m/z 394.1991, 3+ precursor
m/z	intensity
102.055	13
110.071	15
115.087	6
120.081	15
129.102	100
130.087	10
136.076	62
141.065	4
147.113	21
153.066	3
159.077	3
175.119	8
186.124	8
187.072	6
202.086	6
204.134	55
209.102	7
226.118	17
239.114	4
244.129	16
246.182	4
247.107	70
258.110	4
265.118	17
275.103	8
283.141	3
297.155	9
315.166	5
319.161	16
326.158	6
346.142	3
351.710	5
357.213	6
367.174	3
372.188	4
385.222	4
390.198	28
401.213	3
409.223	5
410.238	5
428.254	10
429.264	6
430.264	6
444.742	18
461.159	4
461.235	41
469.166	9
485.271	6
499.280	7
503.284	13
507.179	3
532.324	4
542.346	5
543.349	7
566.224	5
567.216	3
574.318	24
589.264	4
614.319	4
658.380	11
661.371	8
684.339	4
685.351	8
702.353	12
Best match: EYADKLAADGK (firm)
Mods: none | Calculated monoisotopic mass: 1179.5772 Da | Error: -1.4 ppm | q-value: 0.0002
Matched peaks:
ion	m/z
a1	102.055
y1-18	129.102
y1-17	130.087
immonium Y	136.076
y1	147.113
internal-AD-28	159.077
y2-18	186.124
internal-AD	187.072
y2	204.134
internal-DK	244.129
internal-AAD	258.110
a2	265.118
b2-18	275.103
internal-ADK	315.166
y3	319.161
b3-18	346.142
y7^2	351.710
internal-DKL	357.213
y4-18	372.188
y4	390.198
y8^2	409.223
y9^2	444.742
y5	461.235
y6	574.318
b5-18	589.264

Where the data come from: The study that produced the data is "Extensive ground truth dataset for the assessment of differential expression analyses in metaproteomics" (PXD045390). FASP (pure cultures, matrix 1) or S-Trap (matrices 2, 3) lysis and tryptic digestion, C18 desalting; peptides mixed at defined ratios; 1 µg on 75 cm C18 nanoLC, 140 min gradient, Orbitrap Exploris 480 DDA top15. The protease here was trypsin. The fragmentation method was HCD, and the measurements were made on Orbitrap Exploris 480.